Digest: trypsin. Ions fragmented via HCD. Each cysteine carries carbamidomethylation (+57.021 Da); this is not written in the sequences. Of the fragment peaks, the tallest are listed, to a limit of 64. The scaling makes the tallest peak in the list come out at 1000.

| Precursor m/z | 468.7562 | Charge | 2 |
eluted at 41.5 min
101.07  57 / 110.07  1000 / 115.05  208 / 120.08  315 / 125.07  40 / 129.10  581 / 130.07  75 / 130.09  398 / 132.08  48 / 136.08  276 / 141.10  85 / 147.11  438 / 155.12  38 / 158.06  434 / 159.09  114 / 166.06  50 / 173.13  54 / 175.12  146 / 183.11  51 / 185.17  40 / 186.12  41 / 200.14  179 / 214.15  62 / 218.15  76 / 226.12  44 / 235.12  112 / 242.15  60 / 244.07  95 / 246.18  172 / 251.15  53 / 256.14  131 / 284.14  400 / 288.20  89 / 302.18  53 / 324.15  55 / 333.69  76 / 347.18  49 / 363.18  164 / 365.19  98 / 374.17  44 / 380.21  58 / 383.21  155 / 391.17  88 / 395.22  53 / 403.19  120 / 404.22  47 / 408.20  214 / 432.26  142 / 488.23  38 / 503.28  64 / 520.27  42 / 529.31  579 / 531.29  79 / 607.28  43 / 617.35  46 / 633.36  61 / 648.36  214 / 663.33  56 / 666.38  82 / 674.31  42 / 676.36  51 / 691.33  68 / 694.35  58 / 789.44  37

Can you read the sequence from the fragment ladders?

The neutral mass calculated from the precursor m/z 468.7562 and charge 2+ is 935.498 Da.

Starting from water plus a proton (19.018), the y series reads from the C-terminus:
y1 147.11: +128.09 = K
y2 246.18: +99.07 = V
y3 432.26: +186.08 = W
y4 529.31: +97.05 = P
y5 666.38: +137.07 = H
From the last y ion up to MH+: 270.13 = a gap that could be N + R

b series from the N-terminal end, starting value H+ (1.007):
b1 158.06: +157.05 = N with the terminal +43.01
b3 408.20: +250.14 = a gap that could be H + L/I
b5 691.33: +283.13 = a gap that could be P + W
Remaining mass between the last b ion and MH+ - H2O: 227.16 = a gap that could be K + V

Across the two ladders, b 158.06 to the complement of y 666.38: 113.07 = L/I

The peptide assignment is (+43.01)-NIHPWVK, for which the calculated mass is 935.498 Da. The steps do not tell L from I, so the letters chosen there are not shown by the ladders.

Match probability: 0.99
Assigned peaks:
- imm H, 110.07
- y1-H2O, 129.10
- y1-NH3, 130.09
- y1, 147.11
- b1, 158.06
- imm W, 159.09
- int HP, 235.12
- y2, 246.18
- int IH, 251.15
- int PW-CO, 256.14
- int PW, 284.14
- y5(2+), 333.69
- a3, 380.21
- int PWV, 383.21
- b3-NH3, 391.17
- b3, 408.20
- y3, 432.26
- b4-NH3, 488.23
- int HPWV, 520.27
- y4, 529.31
- a5, 663.33
- y5, 666.38
- b5-NH3, 674.31
- b5, 691.33